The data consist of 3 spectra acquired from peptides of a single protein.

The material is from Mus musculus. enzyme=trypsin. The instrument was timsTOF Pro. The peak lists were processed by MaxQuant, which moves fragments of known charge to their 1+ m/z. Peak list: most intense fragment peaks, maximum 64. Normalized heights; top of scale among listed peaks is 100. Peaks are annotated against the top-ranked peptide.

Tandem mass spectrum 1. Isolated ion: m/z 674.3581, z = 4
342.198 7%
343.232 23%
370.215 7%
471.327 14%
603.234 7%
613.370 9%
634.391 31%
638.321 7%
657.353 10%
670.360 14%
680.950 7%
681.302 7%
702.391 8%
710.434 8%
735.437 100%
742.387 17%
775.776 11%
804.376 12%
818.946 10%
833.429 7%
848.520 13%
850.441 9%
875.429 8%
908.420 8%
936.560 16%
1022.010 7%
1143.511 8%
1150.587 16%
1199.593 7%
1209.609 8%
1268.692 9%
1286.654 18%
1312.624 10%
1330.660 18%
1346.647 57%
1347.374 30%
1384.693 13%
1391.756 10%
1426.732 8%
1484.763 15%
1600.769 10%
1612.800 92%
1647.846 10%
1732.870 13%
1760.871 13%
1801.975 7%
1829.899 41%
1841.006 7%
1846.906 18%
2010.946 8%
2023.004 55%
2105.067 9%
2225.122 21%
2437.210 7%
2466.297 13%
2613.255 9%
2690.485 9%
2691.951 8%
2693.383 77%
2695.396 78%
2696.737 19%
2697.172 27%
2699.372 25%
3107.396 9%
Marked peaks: {"y(3)+ +PVK": 343.232, "y(4)+ +K": 471.327, "y(5)+ +Y": 634.391, "y(6)+ +T": 735.437, "y(7)+ +I": 848.520, "y(11)+": 1268.692, "y(19)+": 2225.122, "y(21)+ +IK": 2466.297, "b(3)+ +VEI": 342.198, "b(10)+": 1150.587, "b(12)+ +YL": 1426.732, "b(13)++ +G": 742.387, "b(14)+ +E": 1612.800, "b(16)+ +FS": 1846.906, "b(18)-H2O++": 1022.010, "internal PEM[+15.9949]IGH": 681.302}
Peptide matches: {"VEIKPEM[+15.9949]IGHYLGEFSITYKPVK": "95%"}

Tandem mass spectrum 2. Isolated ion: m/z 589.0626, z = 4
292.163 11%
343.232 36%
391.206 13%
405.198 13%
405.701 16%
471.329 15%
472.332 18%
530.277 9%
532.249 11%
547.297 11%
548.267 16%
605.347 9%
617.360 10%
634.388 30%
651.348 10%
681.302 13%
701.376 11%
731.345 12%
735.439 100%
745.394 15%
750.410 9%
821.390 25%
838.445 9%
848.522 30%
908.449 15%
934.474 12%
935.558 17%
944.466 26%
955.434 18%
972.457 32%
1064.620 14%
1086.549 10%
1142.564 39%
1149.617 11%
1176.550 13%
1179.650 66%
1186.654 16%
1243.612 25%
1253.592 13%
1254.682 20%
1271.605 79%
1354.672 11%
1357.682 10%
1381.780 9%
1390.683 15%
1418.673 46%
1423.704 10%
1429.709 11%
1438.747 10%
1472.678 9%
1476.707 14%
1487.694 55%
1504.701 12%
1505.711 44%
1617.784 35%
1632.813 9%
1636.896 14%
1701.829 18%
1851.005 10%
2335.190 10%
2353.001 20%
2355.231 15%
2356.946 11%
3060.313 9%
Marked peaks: {"y(3)+ +PVK": 343.232, "y(4)+ +K": 471.329, "y(5)+ +Y": 634.388, "y(6)+ +T": 735.439, "y(7)+ +I": 848.522, "y(8)+ +S": 935.558, "y(12)+": 1381.780, "b(7)++": 405.198, "b(8)+ +Y": 972.457, "b(10)+ +LG": 1142.564, "b(11)+ +E": 1271.605, "b(12)+ +F": 1418.673, "b(13)+ +S": 1505.711, "y(5)-NH3+": 617.360, "y(9)-H2O+": 1064.620, "b(7)-CH4SO+": 745.394, "b(8)-NH3+": 955.434, "b(11)-H2O+": 1253.592, "b(12)-CH4SO+": 1354.672, "b(13)-H2O+": 1487.694, "b(15)-H2O+": 1701.829, "a(8)+": 944.466, "a(11)+": 1243.612, "a(12)+": 1390.683, "internal YK": 292.163, "internal PEM[+15.9949]IGH": 681.302}
Peptide matches: {"KPEM[+15.9949]IGHYLGEFSITYKPVK": "90%"}

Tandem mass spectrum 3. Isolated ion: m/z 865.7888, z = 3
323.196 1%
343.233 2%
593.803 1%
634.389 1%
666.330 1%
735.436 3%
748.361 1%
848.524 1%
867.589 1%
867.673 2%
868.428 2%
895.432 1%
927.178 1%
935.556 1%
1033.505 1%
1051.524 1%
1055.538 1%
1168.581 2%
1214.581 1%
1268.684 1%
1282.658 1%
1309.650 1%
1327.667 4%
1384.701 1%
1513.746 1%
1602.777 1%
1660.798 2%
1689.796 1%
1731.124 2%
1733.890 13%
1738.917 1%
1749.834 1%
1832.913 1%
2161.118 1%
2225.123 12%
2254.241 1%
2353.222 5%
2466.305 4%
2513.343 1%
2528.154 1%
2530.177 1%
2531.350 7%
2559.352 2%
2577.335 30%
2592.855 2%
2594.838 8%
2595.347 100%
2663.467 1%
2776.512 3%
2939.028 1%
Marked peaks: {"y(3)+ +PVK": 343.233, "y(5)+ +YK": 634.389, "y(6)+ +T": 735.436, "y(7)+ +I": 848.524, "y(8)+ +S": 935.556, "y(11)+ +GEF": 1268.684, "y(15)+": 1738.917, "y(19)+": 2225.123, "y(20)+ +K": 2353.222, "y(21)+ +I": 2466.305, "b(9)+": 1051.524, "b(10)+ +Y": 1214.581, "b(11)+ +L": 1327.667, "b(12)+ +G": 1384.701, "b(13)+ +E": 1513.746, "b(14)+ +F": 1660.798, "y(18)-H2O++": 1055.538, "y(19)-CH4SO+": 2161.118, "b(9)-H2O+": 1033.505, "b(11)-H2O+": 1309.650, "b(13)-H2O++": 748.361, "parent+": 2595.347}
Peptide matches: {"EIKPEM[+15.9949]IGHYLGEFSITYKPVK": "95%"}

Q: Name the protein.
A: Small ribosomal subunit protein uS19 (Rps15, P62843).

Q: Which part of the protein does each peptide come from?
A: VEIKPEMIGHYLGEFSITYKPVK (105-127), EIKPEMIGHYLGEFSITYKPVK (106-127), KPEMIGHYLGEFSITYKPVK (108-127).

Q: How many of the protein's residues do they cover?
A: 16% of the sequence (23 out of 145 residues).